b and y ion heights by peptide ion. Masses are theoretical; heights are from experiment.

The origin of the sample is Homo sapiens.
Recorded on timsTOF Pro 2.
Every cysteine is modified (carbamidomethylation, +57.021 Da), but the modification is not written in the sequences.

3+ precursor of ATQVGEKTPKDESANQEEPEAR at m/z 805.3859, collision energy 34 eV
* 246.156 [13] = y2
* 301.151 [100] = b3
* 472.251 [29] = y4
* 586.283 [72] = b6
* 601.294 [64] = y5
* 721.860 [59] = b14(2+)
* 730.337 [29] = y6
* 778.881 [54] = b15(2+)
* 815.426 [41] = b8
* 858.395 [52] = y7
* 971.953 [30] = b18(2+)
* 972.438 [22] = y8
* 1007.969 [26] = y18(2+)
* 1085.001 [11] = b20(2+)
* 1130.507 [20] = y10

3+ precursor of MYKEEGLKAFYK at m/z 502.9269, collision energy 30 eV
* 310.176 [48] = y2
* 385.234 [88] = y6(2+)
* 423.206 [10] = b3
* 457.245 [34] = y3
* 528.282 [100] = y4
* 542.787 [56] = y9(2+)
* 552.249 [22] = b4
* 599.302 [22] = b10(2+)
* 606.835 [34] = y10(2+)
* 656.377 [59] = y5
* 681.291 [22] = b5
* 688.366 [52] = y11(2+)
* 738.313 [9] = b6
* 769.461 [10] = y6
* 826.482 [18] = y7
* 851.397 [33] = b7
* 955.525 [85] = y8
* 1084.567 [57] = y9

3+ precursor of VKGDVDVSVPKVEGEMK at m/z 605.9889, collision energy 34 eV
* 278.153 [68] = y2
* 357.195 [44] = b7(2+)
* 400.219 [28] = b4
* 459.242 [39] = y8(2+)
* 464.217 [10] = y4
* 499.287 [65] = b5
* 552.292 [56] = y10(2+)
* 562.819 [56] = b11(2+)
* 593.260 [77] = y5
* 601.826 [54] = y11(2+)
* 614.314 [34] = b6
* 692.328 [100] = y6
* 713.383 [26] = b7
* 766.387 [33] = y14(2+)
* 794.898 [37] = y15(2+)
* 800.415 [28] = b8
* 820.423 [45] = y7
* 835.427 [26] = b16(2+)
* 858.945 [42] = y16(2+)
* 899.483 [44] = b9
* 917.476 [53] = y8
* 1016.544 [10] = y9
* 1103.577 [61] = y10
* 1202.645 [40] = y11
* 1317.672 [20] = y12

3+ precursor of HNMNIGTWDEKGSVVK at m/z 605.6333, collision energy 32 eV
* 252.109 [14] = b2
* 373.724 [45] = y7(2+)
* 489.303 [100] = y5
* 497.193 [78] = b4
* 524.277 [56] = y9(2+)
* 603.312 [37] = y11(2+)
* 610.277 [37] = b5
* 617.398 [13] = y6
* 667.298 [13] = b6
* 735.825 [60] = b13(2+)
* 746.441 [53] = y7
* 768.346 [14] = b7
* 782.395 [76] = y14(2+)
* 861.468 [83] = y8
* 1047.547 [28] = y9
* 1148.595 [14] = y10

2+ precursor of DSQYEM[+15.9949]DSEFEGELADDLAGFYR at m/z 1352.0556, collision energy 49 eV
* 338.182 [100] = y2
* 485.251 [34] = y3
* 542.272 [51] = y4
* 613.309 [34] = y5
* 726.393 [16] = y6
* 841.420 [33] = y7
* 885.293 [36] = b7
* 956.447 [48] = y8
* 972.325 [42] = b8
* 1027.484 [67] = y9
* 1101.368 [42] = b9
* 1269.611 [34] = y11
* 1326.632 [31] = y12
* 1377.479 [57] = b11
* 1455.675 [34] = y13
* 1563.543 [36] = b13
* 1676.627 [15] = b14

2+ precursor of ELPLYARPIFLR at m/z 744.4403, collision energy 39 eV
* 435.271 [46] = y3
* 645.408 [100] = y5
* 843.472 [35] = b7
* 1245.747 [18] = y10
* 1313.762 [81] = b11

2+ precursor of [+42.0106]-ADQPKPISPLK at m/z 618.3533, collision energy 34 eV
* 229.082 [61] = b2
* 357.140 [32] = b3
* 357.250 [100] = y3
* 444.282 [60] = y4
* 454.193 [83] = b4
* 654.419 [75] = y6
* 679.341 [15] = b6
* 782.513 [31] = y7
* 792.425 [39] = b7
* 879.457 [13] = b8
* 879.566 [69] = y8
* 1089.594 [35] = b10
* 1122.652 [67] = y10

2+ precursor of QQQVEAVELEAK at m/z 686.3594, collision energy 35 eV
* 257.124 [61] = b2
* 347.193 [19] = y3
* 385.183 [17] = b3
* 460.277 [44] = y4
* 484.251 [34] = b4
* 589.319 [100] = y5
* 688.388 [36] = y6
* 759.425 [47] = y7
* 888.467 [46] = y8
* 987.536 [18] = y9
* 1115.594 [55] = y10

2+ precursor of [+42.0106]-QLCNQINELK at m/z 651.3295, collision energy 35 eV
* 260.197 [100] = y2
* 503.282 [33] = y4
* 616.366 [35] = y5
* 686.293 [88] = b5
* 799.377 [63] = b6
* 1018.499 [41] = y8
* 1042.462 [70] = b8
* 1155.546 [33] = b9

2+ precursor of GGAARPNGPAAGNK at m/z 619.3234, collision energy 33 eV
* 261.156 [30] = y2
* 318.177 [100] = y3
* 389.214 [55] = y4
* 413.226 [58] = b5
* 510.278 [14] = b6
* 557.304 [32] = y6
* 614.326 [99] = y7
* 624.321 [7] = b7
* 681.343 [24] = b8
* 825.421 [36] = y9
* 849.433 [27] = b10
* 920.470 [8] = b11
* 977.491 [7] = b12
* 1052.560 [36] = y11
* 1091.534 [7] = b13